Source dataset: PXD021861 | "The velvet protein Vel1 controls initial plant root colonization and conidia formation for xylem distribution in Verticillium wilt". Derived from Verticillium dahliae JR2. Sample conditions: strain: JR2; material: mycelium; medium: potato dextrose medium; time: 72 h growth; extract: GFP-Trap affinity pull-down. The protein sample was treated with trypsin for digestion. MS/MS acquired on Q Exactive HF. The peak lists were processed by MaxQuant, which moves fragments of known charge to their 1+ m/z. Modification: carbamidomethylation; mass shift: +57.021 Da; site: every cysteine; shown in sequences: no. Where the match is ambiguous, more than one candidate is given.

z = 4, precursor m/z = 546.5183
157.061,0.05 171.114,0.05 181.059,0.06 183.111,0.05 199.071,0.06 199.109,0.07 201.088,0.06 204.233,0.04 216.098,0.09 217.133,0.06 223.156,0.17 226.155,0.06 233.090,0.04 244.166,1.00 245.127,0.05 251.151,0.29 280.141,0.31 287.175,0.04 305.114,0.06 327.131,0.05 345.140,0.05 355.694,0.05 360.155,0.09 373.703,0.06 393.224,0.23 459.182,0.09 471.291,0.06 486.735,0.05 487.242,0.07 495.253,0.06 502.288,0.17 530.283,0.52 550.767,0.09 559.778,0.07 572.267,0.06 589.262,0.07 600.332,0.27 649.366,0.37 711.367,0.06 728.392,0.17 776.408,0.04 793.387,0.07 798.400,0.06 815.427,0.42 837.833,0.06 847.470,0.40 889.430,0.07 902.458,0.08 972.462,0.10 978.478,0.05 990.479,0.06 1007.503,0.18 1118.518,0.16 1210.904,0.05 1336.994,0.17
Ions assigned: {"244.166": "y2 +PK", "471.291": "y4 +NI", "600.332": "y5 +E", "728.392": "y6 +Q", "815.427": "y7 +S", "902.458": "y8 +S", "280.141": "b3 +AAH", "393.224": "b4 +I", "530.283": "b5 +H", "889.430": "b8 +PFD", "990.479": "b9 +T", "559.778": "b10++ +Q", "226.155": "y2-H2O", "711.367": "y6-NH3", "355.694": "y6-H2O++", "798.400": "y7-NH3", "972.462": "b9-H2O", "486.735": "b9-H2O++", "550.767": "b10-H2O++", "502.288": "a5", "216.098": "internal-SQ", "217.133": "internal-PF-CO", "223.156": "internal-HI-CO", "245.127": "internal-PF", "251.151": "internal-HI", "327.131": "internal-DTQ-H2O", "345.140": "internal-DTQ", "360.155": "internal-PFD", "459.182": "internal-SQEN", "589.262": "internal-PFDTQ"}
Peptide candidates:
1. AAHIHPFDTQYSSQENIPK, 99%
Chemical formula: C97H143N27O31; Monoisotopic mass: 2182.0443 Da; Mass error: -0.1 ppm; Matched intensity: 67%; Cleavages seen: 12 of 18; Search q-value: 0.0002; Neutral mass: 2182.044 Da; Order not fixed by the main ion series: A1-H3, P6-D8, N16-I17, P18-K19